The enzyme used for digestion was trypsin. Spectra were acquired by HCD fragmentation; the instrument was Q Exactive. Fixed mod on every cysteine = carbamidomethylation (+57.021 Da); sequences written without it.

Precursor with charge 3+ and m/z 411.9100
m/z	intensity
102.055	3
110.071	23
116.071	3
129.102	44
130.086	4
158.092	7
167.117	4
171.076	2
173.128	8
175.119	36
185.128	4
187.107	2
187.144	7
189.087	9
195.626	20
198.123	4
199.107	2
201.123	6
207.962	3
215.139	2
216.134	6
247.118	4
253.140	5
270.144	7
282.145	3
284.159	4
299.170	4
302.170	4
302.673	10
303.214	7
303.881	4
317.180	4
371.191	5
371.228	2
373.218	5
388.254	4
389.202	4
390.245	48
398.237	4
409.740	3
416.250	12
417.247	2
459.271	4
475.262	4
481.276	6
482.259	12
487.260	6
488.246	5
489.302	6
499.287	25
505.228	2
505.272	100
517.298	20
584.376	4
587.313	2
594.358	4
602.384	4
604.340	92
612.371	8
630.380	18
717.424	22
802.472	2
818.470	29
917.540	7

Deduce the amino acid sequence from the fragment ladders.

Precursor at m/z 411.9100 and 3+, hence neutral mass 1232.708 Da.

Here is the y series, read from the C-terminus and starting from water plus a proton (19.018):
y1 175.119: +156.101 = R
y2 303.214: +128.095 = K
y3 390.245: +87.031 = S
y4 505.272: +115.027 = D
y5 604.340: +99.068 = V
y6 717.424: +113.084 = L/I
y7 818.470: +101.046 = T
y8 917.540: +99.070 = V
Gap between the last y ion and the whole peptide (MH+): 316.18 = a gap that this step does not resolve

b ions: N-terminus first, starting mass one proton (1.007):
b2 216.134: +215.127 = a gap (could be K + S, in either order)
b3 317.180: +101.046 = T
b4 416.250: +99.070 = V
b5 517.298: +101.048 = T
b6 630.380: +113.082 = L/I

That gives <gap 215.127>TVTLVDSKR; these steps do not settle the rest. Read L as L or I.

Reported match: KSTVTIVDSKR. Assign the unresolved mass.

Gap 215.127 -> KS (215.127)
Whole peptide: calculated 1232.709 Da, measured 1232.708.

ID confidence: 99%
Peak labels: 175.119 is y1 | 303.214 is y2 | 390.245 is y3 | 195.626 is y3^2 | 505.272 is y4 | 253.140 is y4^2 | 604.340 is y5 | 302.673 is y5^2 | 717.424 is y6 | 818.470 is y7 | 409.740 is y7^2 | 917.540 is y8 | 459.271 is y8^2 | 216.134 is b2 | 317.180 is b3 | 416.250 is b4 | 517.298 is b5 | 630.380 is b6 | 158.092 is y1-NH3 | 373.218 is y3-NH3 | 487.260 is y4-H2O | 488.246 is y4-NH3 | 587.313 is y5-NH3 | 198.123 is b2-H2O | 199.107 is b2-NH3 | 299.170 is b3-H2O | 398.237 is b4-H2O | 499.287 is b5-H2O | 612.371 is b6-H2O | 388.254 is a4 | 489.302 is a5 | 602.384 is a6 | 171.076 is int. ST-H2O | 173.128 is int. TV-CO | 187.144 is int. TI-CO | 189.087 is int. ST | 201.123 is int. TV | 215.139 is int. TI | 284.159 is int. TVT-H2O | 302.170 is int. TVT | 389.202 is int. STVT